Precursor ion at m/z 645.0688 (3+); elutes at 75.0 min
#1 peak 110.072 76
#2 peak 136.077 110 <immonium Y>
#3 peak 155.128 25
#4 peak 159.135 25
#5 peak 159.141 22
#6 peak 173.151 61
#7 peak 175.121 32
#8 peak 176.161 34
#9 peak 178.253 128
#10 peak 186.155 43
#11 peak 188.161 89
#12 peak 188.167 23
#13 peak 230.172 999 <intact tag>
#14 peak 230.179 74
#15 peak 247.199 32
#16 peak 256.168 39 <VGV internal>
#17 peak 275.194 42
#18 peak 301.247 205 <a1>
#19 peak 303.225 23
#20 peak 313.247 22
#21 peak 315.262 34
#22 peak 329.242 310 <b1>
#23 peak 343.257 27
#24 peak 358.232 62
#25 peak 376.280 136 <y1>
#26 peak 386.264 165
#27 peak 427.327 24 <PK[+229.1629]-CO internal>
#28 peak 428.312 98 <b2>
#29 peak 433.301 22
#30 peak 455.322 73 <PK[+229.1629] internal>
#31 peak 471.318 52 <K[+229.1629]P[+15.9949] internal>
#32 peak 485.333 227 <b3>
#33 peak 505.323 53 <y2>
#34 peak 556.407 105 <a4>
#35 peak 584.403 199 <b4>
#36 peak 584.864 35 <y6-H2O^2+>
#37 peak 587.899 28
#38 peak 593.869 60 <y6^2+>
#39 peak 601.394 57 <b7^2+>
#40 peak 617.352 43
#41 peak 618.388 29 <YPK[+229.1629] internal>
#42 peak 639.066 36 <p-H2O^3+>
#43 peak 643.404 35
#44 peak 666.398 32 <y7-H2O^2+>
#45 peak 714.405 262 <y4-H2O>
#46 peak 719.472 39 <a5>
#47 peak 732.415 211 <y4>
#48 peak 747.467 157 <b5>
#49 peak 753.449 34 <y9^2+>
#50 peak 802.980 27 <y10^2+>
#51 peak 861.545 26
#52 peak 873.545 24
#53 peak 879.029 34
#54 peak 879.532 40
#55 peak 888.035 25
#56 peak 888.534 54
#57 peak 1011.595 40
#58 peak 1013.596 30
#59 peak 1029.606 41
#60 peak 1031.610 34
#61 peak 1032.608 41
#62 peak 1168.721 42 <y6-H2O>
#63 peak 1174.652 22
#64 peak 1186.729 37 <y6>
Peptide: [+229.1629]-VVGVYPK[+229.1629]P[+15.9949]NEK[+229.1629]
Est. probability: 0.70

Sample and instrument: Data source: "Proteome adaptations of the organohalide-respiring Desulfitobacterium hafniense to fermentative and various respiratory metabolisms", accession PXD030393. The sample under study is from Desulfitobacterium hafniense DCB-2. The proteins were cleaved with trypsin. Precursors were fragmented using HCD; instrument: Orbitrap Fusion Lumos.